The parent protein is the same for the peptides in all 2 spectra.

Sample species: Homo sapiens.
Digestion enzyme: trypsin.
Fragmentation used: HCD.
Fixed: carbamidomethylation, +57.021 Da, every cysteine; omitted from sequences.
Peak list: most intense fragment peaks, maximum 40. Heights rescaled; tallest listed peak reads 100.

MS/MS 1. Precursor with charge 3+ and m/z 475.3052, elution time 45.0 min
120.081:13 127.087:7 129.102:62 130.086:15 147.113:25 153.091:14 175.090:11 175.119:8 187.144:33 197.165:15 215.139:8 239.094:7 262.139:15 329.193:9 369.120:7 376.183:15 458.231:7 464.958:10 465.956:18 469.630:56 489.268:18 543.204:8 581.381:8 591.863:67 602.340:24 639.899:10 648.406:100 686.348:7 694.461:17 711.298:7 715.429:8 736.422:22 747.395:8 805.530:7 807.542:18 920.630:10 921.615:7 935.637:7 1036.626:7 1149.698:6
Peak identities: 147.113 y(1); 262.139 y(2); 376.183 y(3); 489.268 y(4); 715.429 y(6); 591.863 y(10) 2+; 648.406 y(11) 2+; 935.637 b(8); 129.102 y(1)-H2O; 130.086 y(1)-NH3; 639.899 y(11)-NH3 2+; 805.530 b(7)-NH3; 469.630 parent-NH3 3+; 187.144 int IT-CO; 215.139 int IT
Best candidate: KITRPLLLLNDK [0.99]

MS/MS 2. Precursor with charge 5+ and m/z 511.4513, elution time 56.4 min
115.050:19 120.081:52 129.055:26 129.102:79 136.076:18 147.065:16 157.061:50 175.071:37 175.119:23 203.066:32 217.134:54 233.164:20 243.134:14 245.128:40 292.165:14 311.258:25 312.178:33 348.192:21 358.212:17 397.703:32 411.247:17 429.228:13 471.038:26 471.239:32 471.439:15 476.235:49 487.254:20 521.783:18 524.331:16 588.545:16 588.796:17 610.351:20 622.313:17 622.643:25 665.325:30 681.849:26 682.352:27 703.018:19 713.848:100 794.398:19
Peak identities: 175.119 y(1); 312.178 y(2); 411.247 y(3); 524.331 y(4); 429.228 y(6) 2+; 521.783 y(8) 2+; 348.192 y(8) 3+; 665.325 y(11) 2+; 713.848 y(12) 2+; 476.235 y(12) 3+; 622.313 y(15) 3+; 703.018 y(17) 3+; 471.038 y(19) 5+; 203.066 b(2); 681.849 y(12)-CH4SO 2+; 175.071 a(2); 217.134 int PF-CO; 243.134 int LE; 245.128 int PF; 292.165 int YK; 358.212 int PFL; 487.254 int PFLE; 120.081 imm. F; 136.076 imm. Y; 471.239 y(19) 5+ M+1; 471.439 y(19) 5+ M+2; 622.643 y(15) 3+ M+1; 682.352 y(12)-CH4SO 2+ M+1
Best candidate: SDPFLEFYKPGDDGKWM(+15.99)LVHR [0.99]

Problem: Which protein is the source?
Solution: Copine-2 (CPNE2, Q96FN4).

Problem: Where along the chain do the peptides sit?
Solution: KITRPLLLLNDK (126-137), SDPFLEFYKPGDDGKWMLVHR (175-195).

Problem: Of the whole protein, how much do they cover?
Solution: 33 of its 548 residues (6%).